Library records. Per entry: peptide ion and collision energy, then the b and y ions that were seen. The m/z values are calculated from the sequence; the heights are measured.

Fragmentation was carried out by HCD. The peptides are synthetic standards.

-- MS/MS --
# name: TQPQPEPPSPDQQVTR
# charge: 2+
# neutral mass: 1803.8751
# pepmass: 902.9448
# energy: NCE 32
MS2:
(562.788 | 100) "y10²⁺"
(1124.569 | 86) "y10"
(1350.665 | 65) "y12"
(230.114 | 25) "b2"
(631.352 | 19) "y5"
(675.836 | 13) "y12²⁺"
(843.432 | 13) "y7"
(1027.517 | 12) "y9"
(1575.776 | 10) "y14"
(788.392 | 6) "y14²⁺"
(175.119 | 4) "y1"
(514.262 | 4) "y9²⁺"
(1253.612 | 4) "y11"
(455.225 | 3) "b4"
(930.464 | 3) "y8"
(276.167 | 2) "y2"
(327.166 | 2) "b3"
(503.294 | 2) "y4"
(375.235 | 1) "y3"
(465.736 | 1) "y8²⁺"

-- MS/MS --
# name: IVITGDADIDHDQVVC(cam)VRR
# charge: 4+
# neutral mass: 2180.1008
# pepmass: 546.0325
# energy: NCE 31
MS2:
(877.916 | 100) "y15²⁺"
(928.439 | 85) "y16²⁺"
(584.804 | 65) "y9²⁺"
(213.160 | 59) "b2"
(619.295 | 53) "y16³⁺"
(791.891 | 47) "y13²⁺"
(698.859 | 39) "y11²⁺"
(585.613 | 35) "y15³⁺"
(756.373 | 34) "y12²⁺"
(642.317 | 30) "y10²⁺"
(849.405 | 25) "y14²⁺"
(528.263 | 24) "y13³⁺"
(566.606 | 12) "y14³⁺"
(175.119 | 11) "y1"
(656.990 | 10) "y17³⁺"
(458.761 | 8) "y7²⁺"
(516.274 | 8) "y8²⁺"
(916.515 | 6) "y7"
(326.244 | 4) "b3"
(466.242 | 4) "y11³⁺"
(504.584 | 3) "y12³⁺"
(590.319 | 3) "y4"
(390.205 | 2) "y9³⁺"
(428.547 | 2) "y10³⁺"
(690.013 | 2) "y18³⁺"
(1168.600 | 2) "y9"
(427.292 | 1) "b4"

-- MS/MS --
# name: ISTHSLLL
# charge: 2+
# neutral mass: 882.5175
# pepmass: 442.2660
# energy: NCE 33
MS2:
(639.346 | 100) "b6"
(132.102 | 94) "y1"
(526.262 | 92) "b5"
(245.186 | 27) "y2"
(439.230 | 25) "b4"
(752.430 | 21) "b7"
(770.441 | 13) "y7"
(201.123 | 11) "b2"
(263.635 | 8) "b5²⁺"
(320.177 | 5) "b6²⁺"
(582.361 | 4) "y5"
(683.409 | 3) "y6"

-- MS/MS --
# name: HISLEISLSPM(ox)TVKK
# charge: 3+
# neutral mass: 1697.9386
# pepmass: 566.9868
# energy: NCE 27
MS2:
(719.412 | 100) "y6"
(806.444 | 78) "y7"
(580.309 | 71) "b5"
(780.425 | 53) "b7"
(693.393 | 48) "b6"
(724.905 | 38) "y13²⁺"
(360.210 | 36) "y6²⁺"
(403.726 | 35) "y7²⁺"
(1006.560 | 30) "y9"
(781.447 | 29) "y14²⁺"
(919.528 | 26) "y8"
(251.150 | 25) "b2"
(390.716 | 25) "b7²⁺"
(503.784 | 23) "y9²⁺"
(460.268 | 21) "y8²⁺"
(490.774 | 17) "b9²⁺"
(560.326 | 12) "y10²⁺"
(147.113 | 11) "y1"
(980.541 | 11) "b9"
(893.509 | 10) "b8"
(451.266 | 9) "b4"
(275.208 | 8) "y2"
(347.200 | 6) "b6²⁺"
(624.847 | 3) "y11²⁺"
(338.182 | 2) "b3"
(447.258 | 2) "b8²⁺"
(475.324 | 2) "y4"
(622.359 | 2) "y5"

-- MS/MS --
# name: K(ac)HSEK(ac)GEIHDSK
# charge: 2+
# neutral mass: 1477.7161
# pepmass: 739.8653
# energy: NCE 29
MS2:
(308.172 | 100) "b2"
(1171.559 | 57) "y10"
(654.813 | 30) "y11²⁺"
(234.145 | 29) "y2"
(486.231 | 26) "y4"
(623.297 | 24) "b10²⁺"
(349.172 | 21) "y3"
(880.416 | 18) "b7"
(993.500 | 16) "b8"
(599.315 | 14) "y5"
(785.379 | 14) "y7"
(666.813 | 12) "b11²⁺"
(1245.586 | 12) "b10"
(1130.559 | 11) "b9"
(1084.527 | 10) "y9"
(955.484 | 9) "y8"
(694.352 | 8) "b5"
(395.204 | 5) "b3"
(524.246 | 5) "b4"
(147.113 | 4) "y1"

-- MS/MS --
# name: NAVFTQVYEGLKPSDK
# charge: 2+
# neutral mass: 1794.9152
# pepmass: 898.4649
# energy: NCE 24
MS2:
(446.225 | 100) "y4"
(285.156 | 85) "b3"
(1036.531 | 57) "y9"
(1511.774 | 57) "y13"
(756.391 | 49) "y13²⁺"
(805.925 | 43) "y14²⁺"
(1364.706 | 41) "y12"
(186.087 | 33) "b2"
(1135.599 | 32) "y10"
(574.320 | 29) "y5"
(744.425 | 28) "y7"
(1263.658 | 25) "y11"
(760.399 | 24) "b7"
(432.224 | 19) "b4"
(873.468 | 19) "y8"
(1222.610 | 16) "b11"
(661.330 | 12) "b6"
(533.272 | 11) "b5"
(682.856 | 10) "y12²⁺"
(147.113 | 9) "y1"
(923.462 | 9) "b8"
(1350.705 | 9) "b12"
(1052.505 | 8) "b9"
(841.443 | 7) "y15²⁺"
(1109.526 | 6) "b10"
(1649.817 | 6) "b15"
(1610.842 | 5) "y14"
(262.140 | 4) "y2"
(687.404 | 4) "y6"
(349.172 | 3) "y3"
(632.333 | 2) "y11²⁺"
(825.412 | 1) "b15²⁺"
(1534.790 | 1) "b14"

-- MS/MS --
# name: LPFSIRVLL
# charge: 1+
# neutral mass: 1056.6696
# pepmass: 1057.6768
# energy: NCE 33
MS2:
(944.593 | 100) "y8"
(714.430 | 40) "b6"
(926.582 | 24) "b8"
(445.245 | 23) "b4"
(813.498 | 13) "b7"
(211.144 | 9) "b2"
(500.355 | 7) "y4"
(358.213 | 6) "b3"
(613.440 | 5) "y5"
(700.472 | 5) "y6"

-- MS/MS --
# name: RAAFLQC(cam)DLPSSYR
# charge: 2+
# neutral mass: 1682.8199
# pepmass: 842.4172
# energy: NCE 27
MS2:
(962.451 | 100) "b8"
(722.383 | 93) "y6"
(1075.535 | 14) "b9"
(175.119 | 9) "y1"
(609.299 | 7) "y5"
(1509.715 | 4) "b13"
(687.394 | 2) "b6"
(1259.620 | 2) "b11"
(1527.726 | 2) "y13"
(481.729 | 1) "b8²⁺"
(559.335 | 1) "b5"
(1125.499 | 1) "y9"
(1238.583 | 1) "y10"

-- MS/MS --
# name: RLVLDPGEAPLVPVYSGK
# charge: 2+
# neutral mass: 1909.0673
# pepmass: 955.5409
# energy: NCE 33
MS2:
(597.372 | 100) "b5"
(650.351 | 66) "y6"
(1260.731 | 41) "b12"
(454.230 | 27) "y4"
(951.526 | 22) "b9"
(291.166 | 20) "y3"
(1161.663 | 13) "b11"
(204.134 | 11) "y2"
(1313.710 | 11) "y13"
(880.489 | 10) "b8"
(524.793 | 9) "b10²⁺"
(476.267 | 8) "b9²⁺"
(147.113 | 5) "y1"
(749.419 | 5) "y7"
(959.556 | 5) "y9"
(581.335 | 4) "b11²⁺"
(1456.852 | 4) "b14"
(482.345 | 3) "b4"
(630.869 | 3) "b12²⁺"
(751.446 | 2) "b7"
(1030.593 | 2) "y10"
(553.298 | 1) "y5"
(679.396 | 1) "b13²⁺"
(1619.916 | 1) "b15"

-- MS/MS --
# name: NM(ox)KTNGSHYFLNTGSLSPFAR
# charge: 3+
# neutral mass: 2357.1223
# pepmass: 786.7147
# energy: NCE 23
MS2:
(1049.537 | 100) "y10"
(834.447 | 80) "y8"
(577.309 | 60) "y5"
(777.425 | 60) "y7"
(935.495 | 60) "y9"
(525.227 | 40) "b9²⁺"
(598.761 | 40) "b10²⁺"
(655.303 | 40) "b11²⁺"
(712.325 | 40) "b12²⁺"
(984.982 | 40) "y18²⁺"
(1049.029 | 40) "y19²⁺"
(1162.621 | 40) "y11"
(262.086 | 20) "b2"
(762.849 | 20) "b13²⁺"
(791.359 | 20) "b14²⁺"

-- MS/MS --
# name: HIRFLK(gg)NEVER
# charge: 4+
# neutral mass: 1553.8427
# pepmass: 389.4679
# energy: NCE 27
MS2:
(304.162 | 100) "y2"
(403.230 | 79) "y3"
(175.119 | 27) "y1"
(455.275 | 18) "b6²⁺"
(532.273 | 16) "y4"
(576.817 | 12) "b8²⁺"
(334.206 | 8) "b5²⁺"
(646.315 | 8) "y5"
(512.296 | 7) "b7²⁺"
(667.404 | 7) "b5"
(303.852 | 6) "b6³⁺"
(251.150 | 5) "b2"
(554.320 | 5) "b4"
(202.119 | 3) "y3²⁺"
(341.866 | 3) "b7³⁺"
(384.881 | 3) "b8³⁺"
(204.129 | 2) "b3²⁺"
(909.542 | 2) "b6"